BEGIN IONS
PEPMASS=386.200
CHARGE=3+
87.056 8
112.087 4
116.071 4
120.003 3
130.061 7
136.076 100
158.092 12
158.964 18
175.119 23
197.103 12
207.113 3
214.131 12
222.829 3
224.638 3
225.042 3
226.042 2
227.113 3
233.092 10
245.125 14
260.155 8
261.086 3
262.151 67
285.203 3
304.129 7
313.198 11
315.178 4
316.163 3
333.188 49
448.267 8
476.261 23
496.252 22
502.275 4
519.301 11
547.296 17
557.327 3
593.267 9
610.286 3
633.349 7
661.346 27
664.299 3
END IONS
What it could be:
1. GRVYANYASR 99%
Modified residues: none; Monoisotopic mass: 1155.5785 Da; Intensity explained: 84%; Cleavages seen: 8 of 9; Organism: Verticillium dahliae; Observed mass: 1155.578 Da
Fragment assignments: 87.056 = immonium N | 112.087 = immonium R-NH3 | 136.076 = immonium Y | 158.092 = y1-NH3 | 175.119 = y1 | 197.103 = b2-NH3 | 214.131 = b2 | 245.125 = y2-NH3 | 262.151 = y2 | 285.203 = a3 | 313.198 = b3 | 315.178 = y3-H2O | 316.163 = y3-NH3 | 333.188 = y3 | 448.267 = a4 | 476.261 = b4 | 496.252 = y4 | 519.301 = a5 | 547.296 = b5 | 593.267 = y5-NH3 | 633.349 = a6 | 661.346 = b6 | 664.299 = y6-NH3

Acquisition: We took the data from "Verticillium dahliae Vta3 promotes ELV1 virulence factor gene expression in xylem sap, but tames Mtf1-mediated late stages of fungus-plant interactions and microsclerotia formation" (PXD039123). The analysed material came from Verticillium dahliae JR2. Protease: trypsin. MS instrument: Q Exactive HF. Note that fragments of known charge are reported as if singly charged.